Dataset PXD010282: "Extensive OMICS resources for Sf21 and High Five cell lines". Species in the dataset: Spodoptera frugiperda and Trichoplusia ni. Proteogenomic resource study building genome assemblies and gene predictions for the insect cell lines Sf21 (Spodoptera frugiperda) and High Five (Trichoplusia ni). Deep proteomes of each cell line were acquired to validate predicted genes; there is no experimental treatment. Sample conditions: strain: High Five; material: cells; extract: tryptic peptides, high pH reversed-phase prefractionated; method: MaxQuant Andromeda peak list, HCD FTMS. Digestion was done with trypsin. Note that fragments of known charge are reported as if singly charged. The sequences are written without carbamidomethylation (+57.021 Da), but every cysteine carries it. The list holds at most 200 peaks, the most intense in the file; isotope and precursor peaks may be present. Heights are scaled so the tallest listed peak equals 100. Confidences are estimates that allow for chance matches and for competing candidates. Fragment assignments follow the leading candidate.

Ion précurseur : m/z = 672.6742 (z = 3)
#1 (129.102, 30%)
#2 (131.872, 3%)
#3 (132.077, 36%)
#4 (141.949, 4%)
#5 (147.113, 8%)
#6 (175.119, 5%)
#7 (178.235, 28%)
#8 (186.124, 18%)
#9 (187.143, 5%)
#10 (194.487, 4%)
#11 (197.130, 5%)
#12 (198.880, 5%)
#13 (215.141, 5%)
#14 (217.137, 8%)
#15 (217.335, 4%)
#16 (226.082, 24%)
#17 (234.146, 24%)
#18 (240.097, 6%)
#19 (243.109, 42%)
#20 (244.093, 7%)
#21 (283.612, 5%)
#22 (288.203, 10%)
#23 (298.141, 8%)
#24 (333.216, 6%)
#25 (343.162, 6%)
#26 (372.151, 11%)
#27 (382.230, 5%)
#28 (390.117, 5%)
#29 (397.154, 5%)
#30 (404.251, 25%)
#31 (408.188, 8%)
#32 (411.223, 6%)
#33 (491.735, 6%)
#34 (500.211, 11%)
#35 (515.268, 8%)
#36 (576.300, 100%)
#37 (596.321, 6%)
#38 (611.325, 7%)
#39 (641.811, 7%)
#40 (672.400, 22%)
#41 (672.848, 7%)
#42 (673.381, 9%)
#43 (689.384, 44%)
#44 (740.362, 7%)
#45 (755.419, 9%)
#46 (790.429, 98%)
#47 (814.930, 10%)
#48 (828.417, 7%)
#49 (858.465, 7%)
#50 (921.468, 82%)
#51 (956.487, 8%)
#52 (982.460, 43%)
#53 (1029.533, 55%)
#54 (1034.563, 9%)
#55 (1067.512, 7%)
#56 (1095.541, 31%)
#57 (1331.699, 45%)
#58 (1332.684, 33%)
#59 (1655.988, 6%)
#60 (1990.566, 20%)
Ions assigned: 576.300 -> y6, 790.429 -> y8, 921.468 -> y9, 1331.699 -> y13, 689.384 -> y7, 982.460 -> b9, 243.109 -> b2, 1095.541 -> b10, 129.102 -> y1-H2O, 404.251 -> y4, 226.082 -> b2-NH3, 234.146 -> y2, 186.124 -> int(GK), 372.151 -> b3, 500.211 -> b4, 1034.563 -> y10, 298.141 -> int(PAE), 147.113 -> y1, 244.093 -> int(GDA), 740.362 -> b14-H2O++, 411.223 -> int(PAEI), 491.735 -> b9++, 343.162 -> b6++, 333.216 -> y3, 187.143 -> int(TI-CO), 215.141 -> int(TI), 197.130 -> int(TI-H2O)
Leading candidate: NQEQGKPAEIMTIGDAVSK
Confidence: 99%
Other possibilities: none found
PTMs: none; Molecular formula: C84H142N24O31S; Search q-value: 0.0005; From protein: Glycine--tRNA ligase (LOC113494610, A0A7E5VKI3); Protein's organism: Trichoplusia ni; Observed mass: 2015.001 Da; Cleavage: one end was not made by the enzyme; Order not shown by the fragments: N1-Q2, G5-K6, P7-E9, G14-D15